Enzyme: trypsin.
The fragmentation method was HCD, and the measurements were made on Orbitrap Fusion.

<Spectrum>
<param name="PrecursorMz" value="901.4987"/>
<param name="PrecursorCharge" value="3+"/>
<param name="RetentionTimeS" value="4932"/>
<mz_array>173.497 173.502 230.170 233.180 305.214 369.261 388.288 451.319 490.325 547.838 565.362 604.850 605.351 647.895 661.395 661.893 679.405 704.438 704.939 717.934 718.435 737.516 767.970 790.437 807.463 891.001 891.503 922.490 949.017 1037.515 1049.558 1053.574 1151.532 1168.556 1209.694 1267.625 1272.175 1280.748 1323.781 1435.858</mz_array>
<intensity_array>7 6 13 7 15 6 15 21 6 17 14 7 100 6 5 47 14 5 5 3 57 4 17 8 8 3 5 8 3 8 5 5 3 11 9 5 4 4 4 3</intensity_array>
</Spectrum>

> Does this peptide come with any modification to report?
Yes, the peptide has a TMTpro tag on the N-terminus, a TMTpro tag on K1 and a TMTpro tag on K15.

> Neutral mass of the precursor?
Evaluating 3 × (m/z − 1.00728) gives 2701.474 Da.

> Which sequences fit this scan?
[TMTpro]-K[TMTpro]LEDDILVMDDQNNK[TMTpro] (prob. 0.99)

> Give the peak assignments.
305.21 is cleaved tag, 369.26 is b1++, 451.32 is y1, 490.33 is b3++, 547.84 is b4++, 565.36 is y2, 605.35 is b5++, 661.40 is y3-H2O, 661.89 is b6++, 679.41 is y3, 718.44 is b7++, 737.52 is b1, 767.97 is b8++, 790.44 is y4-NH3, 807.46 is y4, 891.00 is b10++, 891.50 is b10++ isotope, 922.49 is y5, 1037.52 is y6, 1151.53 is y7-NH3, 1168.56 is y7, 1209.69 is b5, 1267.63 is y8, 1435.86 is b7